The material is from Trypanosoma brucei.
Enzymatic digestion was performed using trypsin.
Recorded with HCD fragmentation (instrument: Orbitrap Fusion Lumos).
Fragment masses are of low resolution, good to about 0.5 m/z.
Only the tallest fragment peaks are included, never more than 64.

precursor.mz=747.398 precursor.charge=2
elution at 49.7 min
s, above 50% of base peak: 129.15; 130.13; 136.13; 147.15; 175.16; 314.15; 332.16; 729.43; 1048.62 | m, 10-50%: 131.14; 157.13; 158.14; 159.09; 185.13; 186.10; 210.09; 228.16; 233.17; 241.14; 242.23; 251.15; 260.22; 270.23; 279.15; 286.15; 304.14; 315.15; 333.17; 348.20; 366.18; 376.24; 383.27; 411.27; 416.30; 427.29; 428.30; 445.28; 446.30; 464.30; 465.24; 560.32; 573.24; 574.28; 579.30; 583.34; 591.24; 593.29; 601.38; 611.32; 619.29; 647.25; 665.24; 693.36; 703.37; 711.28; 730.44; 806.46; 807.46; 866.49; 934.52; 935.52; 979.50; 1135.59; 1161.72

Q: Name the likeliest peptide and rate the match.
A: AAMHYEYIVGVIK (secure, 99%)

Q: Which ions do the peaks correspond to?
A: 129.15 [y1-H2O+]; 136.13 [immonium Y]; 147.15 [y1+]; 260.22 [y2+]; 383.27 [a4+]; 411.27 [b4+]; 416.30 [y4+]; 703.37 [b6+]; 866.49 [b7+]; 979.50 [b8+]; 1135.59 [b10+]

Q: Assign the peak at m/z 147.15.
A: Identity of m/z 147.15: y1+ - the last residue (K), charge 1+.

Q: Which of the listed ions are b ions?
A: b4, b6, b7, b8 and b10.

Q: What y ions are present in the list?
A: y1, y2 and y4.

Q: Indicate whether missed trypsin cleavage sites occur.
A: Missed sites: 0.